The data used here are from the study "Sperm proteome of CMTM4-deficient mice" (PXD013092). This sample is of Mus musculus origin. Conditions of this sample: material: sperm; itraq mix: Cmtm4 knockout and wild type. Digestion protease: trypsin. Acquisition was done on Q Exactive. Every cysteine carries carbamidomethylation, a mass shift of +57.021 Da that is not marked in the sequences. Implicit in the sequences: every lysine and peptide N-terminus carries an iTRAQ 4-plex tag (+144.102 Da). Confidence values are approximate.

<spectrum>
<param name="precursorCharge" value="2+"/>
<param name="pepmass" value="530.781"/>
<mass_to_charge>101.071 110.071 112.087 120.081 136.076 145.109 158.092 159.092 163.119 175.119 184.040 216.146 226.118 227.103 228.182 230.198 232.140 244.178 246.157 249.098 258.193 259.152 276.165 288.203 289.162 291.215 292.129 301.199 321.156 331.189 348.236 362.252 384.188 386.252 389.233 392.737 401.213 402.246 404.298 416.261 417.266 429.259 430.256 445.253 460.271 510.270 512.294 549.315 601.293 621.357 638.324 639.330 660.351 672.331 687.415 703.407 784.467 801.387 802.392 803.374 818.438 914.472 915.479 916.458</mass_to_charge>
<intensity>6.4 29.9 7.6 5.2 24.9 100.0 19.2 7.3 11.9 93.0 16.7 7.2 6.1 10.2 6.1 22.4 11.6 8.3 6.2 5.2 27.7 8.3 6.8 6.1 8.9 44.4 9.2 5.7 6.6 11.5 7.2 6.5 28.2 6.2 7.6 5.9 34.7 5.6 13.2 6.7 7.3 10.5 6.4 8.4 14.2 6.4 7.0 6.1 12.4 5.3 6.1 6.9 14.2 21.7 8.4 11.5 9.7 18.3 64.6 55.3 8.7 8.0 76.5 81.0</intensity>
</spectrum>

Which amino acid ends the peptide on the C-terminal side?
R = arginine.

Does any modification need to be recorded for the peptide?
Modifications to report: none.

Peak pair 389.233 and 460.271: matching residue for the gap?
The match is alanine (A): gap 71.038, residue mass 71.037.

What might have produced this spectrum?
LMAAEPER (secure, 99%)

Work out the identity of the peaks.
112.087 R-NH3 immonium, 145.109 whole tag, 158.092 y1-NH3, 175.119 y1, 230.198 a1, 258.193 b1, 384.188 y3-NH3, 389.233 b2, 401.213 y3, 460.271 b3, 601.293 y5, 660.351 b5, 672.331 y6, 803.374 y7

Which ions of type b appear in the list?
b1, b2, b3 and b5.

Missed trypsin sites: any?
It has none.

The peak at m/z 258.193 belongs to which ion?
The peak at m/z 258.193 is the ion b1, which here means the first residue (L), charge 1+.